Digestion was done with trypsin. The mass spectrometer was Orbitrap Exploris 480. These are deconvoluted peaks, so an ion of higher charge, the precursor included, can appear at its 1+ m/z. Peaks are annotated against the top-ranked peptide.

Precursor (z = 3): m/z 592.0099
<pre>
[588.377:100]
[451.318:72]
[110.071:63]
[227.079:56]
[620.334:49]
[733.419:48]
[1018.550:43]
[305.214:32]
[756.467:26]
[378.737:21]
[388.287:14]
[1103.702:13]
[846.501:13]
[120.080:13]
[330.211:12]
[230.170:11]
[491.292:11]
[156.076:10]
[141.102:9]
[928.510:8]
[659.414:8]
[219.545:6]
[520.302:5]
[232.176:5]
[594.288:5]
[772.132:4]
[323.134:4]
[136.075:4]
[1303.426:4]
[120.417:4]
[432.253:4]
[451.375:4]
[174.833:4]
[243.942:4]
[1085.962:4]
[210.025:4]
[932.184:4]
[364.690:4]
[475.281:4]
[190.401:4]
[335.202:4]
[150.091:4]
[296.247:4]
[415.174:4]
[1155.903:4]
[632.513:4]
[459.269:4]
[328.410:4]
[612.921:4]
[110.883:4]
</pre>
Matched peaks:
mz,ion
110.071,imm. H
305.214,intact tag
330.211,y3²⁺
378.737,y4²⁺
451.318,y1
491.292,b1
588.377,y2
620.334,b2
659.414,y3
733.419,b3
756.467,y4
846.501,b4
928.510,y6
1018.550,b6
Rank 1: (tmtpro)-WEILGDPAHK(tmtpro) (99%)
Modifications: a TMTpro tag on the N-terminus and a TMTpro tag on K10 | Chemical formula: C70[13C]14H130N16[15N]4O21 | Calculated monoisotopic mass: 1773.0070 Da | Backbone bonds with an ion: 8 of 9 | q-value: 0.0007 | Observed mass: 1773.008 Da | Residues whose order the peaks leave open: G5-D6